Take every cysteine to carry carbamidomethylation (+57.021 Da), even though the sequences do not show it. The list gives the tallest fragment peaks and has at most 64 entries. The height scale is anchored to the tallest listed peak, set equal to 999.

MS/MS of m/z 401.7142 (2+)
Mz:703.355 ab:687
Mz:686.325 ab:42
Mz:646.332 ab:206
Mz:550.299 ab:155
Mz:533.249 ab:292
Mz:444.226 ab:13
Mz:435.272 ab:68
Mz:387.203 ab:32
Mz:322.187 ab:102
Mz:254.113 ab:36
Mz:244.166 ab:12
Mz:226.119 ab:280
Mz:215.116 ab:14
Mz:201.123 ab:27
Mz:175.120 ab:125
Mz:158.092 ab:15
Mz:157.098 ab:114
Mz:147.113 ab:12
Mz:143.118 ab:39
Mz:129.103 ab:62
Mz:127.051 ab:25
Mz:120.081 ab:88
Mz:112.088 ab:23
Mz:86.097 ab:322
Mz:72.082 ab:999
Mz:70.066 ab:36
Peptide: VGICEPK
Reliability: 90%
Mods: only the fixed ones; Theoretical neutral mass: 801.4055 Da; Backbone bonds with an ion: 5 of 6; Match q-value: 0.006; Protein: PTM1 protein (SMACR_02244, A0A8S8ZGT0); Organism: Sordaria macrospora
Peak labels:
Mz:703.355 ab:687 id:y6
Mz:686.325 ab:42 id:y6-NH3
Mz:646.332 ab:206 id:y5
Mz:550.299 ab:155 id:none
Mz:533.249 ab:292 id:y4
Mz:444.226 ab:13 id:none
Mz:435.272 ab:68 id:none
Mz:387.203 ab:32 id:none
Mz:322.187 ab:102 id:none
Mz:254.113 ab:36 id:none
Mz:244.166 ab:12 id:y2
Mz:226.119 ab:280 id:none
Mz:215.116 ab:14 id:none
Mz:201.123 ab:27 id:none
Mz:175.120 ab:125 id:none
Mz:158.092 ab:15 id:none
Mz:157.098 ab:114 id:b2
Mz:147.113 ab:12 id:y1
Mz:143.118 ab:39 id:none
Mz:129.103 ab:62 id:a2
Mz:127.051 ab:25 id:none
Mz:120.081 ab:88 id:none
Mz:112.088 ab:23 id:none
Mz:86.097 ab:322 id:immonium L/I
Mz:72.082 ab:999 id:immonium V
Mz:70.066 ab:36 id:immonium P

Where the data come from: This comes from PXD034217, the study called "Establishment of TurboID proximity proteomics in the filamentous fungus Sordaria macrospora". organism=Sordaria macrospora. Sample conditions: material: mycelium; medium: Sordaria Westergaard's medium with 50 nM biotin and 40 mg/L arginine; time: 4 days growth; treatment: biotin boost 10 µM, 30 min; extract: biotin affinity purification (Strep-Tactin). Digestion: trypsin. MS instrument: Q Exactive HF. The peak lists were processed by MaxQuant, which moves fragments of known charge to their 1+ m/z.